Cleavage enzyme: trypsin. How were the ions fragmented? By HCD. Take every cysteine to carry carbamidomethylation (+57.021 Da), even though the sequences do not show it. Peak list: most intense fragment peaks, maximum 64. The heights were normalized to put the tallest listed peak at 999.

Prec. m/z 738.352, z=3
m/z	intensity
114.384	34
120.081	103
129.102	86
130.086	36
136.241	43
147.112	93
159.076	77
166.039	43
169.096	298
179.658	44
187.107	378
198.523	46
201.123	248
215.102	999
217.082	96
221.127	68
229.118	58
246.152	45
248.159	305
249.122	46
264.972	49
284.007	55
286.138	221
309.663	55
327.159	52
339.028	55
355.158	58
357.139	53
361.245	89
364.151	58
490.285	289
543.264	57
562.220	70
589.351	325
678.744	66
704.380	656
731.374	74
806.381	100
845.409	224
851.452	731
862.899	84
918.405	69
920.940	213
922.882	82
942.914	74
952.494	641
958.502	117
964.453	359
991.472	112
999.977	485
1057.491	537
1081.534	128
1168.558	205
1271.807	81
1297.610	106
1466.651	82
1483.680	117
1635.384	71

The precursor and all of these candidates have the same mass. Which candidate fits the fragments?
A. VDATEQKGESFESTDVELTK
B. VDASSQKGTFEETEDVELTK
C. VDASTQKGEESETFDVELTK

Best fit: C

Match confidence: 0.99
Ion assignments:
* 120.081 = Imm-F
* 129.102 = y1-H2O
* 130.086 = y1-NH3
* 147.112 = y1
* 159.076 = int AS
* 187.107 = a2
* 201.123 = int VE-CO
* 215.102 = b2
* 217.082 = int ES
* 221.127 = int TF-CO
* 229.118 = int VE
* 248.159 = y2
* 249.122 = int TF
* 286.138 = b3
* 355.158 = b4-H2O
* 361.245 = y3
* 364.151 = int TFD
* 490.285 = y4
* 589.351 = y5
* 704.380 = y6
* 806.381 = y14++
* 851.452 = y7
* 918.405 = b17-NH3++
* 920.940 = y16++
* 952.494 = y8
* 964.453 = y17++
* 991.472 = y18-NH3++
* 999.977 = y18++
* 1057.491 = y19++
* 1081.534 = y9
* 1168.558 = y10
* 1297.610 = y11
* 1466.651 = y13-NH3
* 1483.680 = y13